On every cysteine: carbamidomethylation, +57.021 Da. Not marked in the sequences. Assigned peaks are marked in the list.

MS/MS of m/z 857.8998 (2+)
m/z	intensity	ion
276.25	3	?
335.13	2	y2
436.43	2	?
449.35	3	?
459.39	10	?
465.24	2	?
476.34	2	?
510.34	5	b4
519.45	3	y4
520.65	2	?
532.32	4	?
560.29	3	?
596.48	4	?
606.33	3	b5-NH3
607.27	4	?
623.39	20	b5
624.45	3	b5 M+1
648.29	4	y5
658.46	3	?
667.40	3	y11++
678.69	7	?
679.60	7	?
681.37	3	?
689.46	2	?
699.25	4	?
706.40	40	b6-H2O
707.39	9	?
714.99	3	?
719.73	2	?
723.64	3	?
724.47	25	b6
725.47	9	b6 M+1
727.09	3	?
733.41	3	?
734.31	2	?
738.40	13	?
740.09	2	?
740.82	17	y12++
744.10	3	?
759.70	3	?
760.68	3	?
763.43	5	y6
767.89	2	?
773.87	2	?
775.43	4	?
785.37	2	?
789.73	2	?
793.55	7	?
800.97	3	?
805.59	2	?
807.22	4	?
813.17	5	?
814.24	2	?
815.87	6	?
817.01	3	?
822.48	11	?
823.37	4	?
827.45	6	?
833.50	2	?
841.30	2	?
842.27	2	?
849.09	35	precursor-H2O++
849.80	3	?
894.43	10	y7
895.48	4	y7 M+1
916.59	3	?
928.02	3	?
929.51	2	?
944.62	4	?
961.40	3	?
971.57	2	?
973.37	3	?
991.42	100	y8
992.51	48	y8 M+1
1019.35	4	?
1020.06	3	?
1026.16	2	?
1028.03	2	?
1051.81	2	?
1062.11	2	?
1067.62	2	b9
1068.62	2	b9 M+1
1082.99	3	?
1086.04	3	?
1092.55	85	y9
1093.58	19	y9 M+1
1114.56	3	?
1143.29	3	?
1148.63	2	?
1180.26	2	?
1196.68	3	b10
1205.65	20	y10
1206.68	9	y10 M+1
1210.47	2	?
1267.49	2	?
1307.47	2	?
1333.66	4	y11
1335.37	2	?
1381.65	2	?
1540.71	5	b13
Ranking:
#1 YAFQLTPMDEALCR	99%
Molecular formula: C75H115N19O23S2
Share of listed intensity explained: 66%
Bonds covered: 11 of 13
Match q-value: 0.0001
Protein: Imidazoleglycerol-phosphate dehydratase (hisB, A0AAC9QSD8)
Protein positions: 91-104
Taxon: Eubacterium limosum
Neutral mass: 1713.785 Da

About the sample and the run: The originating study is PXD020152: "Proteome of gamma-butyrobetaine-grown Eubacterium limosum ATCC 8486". The origin of the sample is Eubacterium limosum. Sample conditions: strain: ATCC 8486; genome: CP019962.1; material: cells; treatment: gamma-butyrobetaine as growth substrate; dose: 50 mM; medium: defined anaerobic low salt medium. Digestion: trypsin. Source instrument: Orbitrap Fusion. Fragment m/z values are accurate only to about 0.5.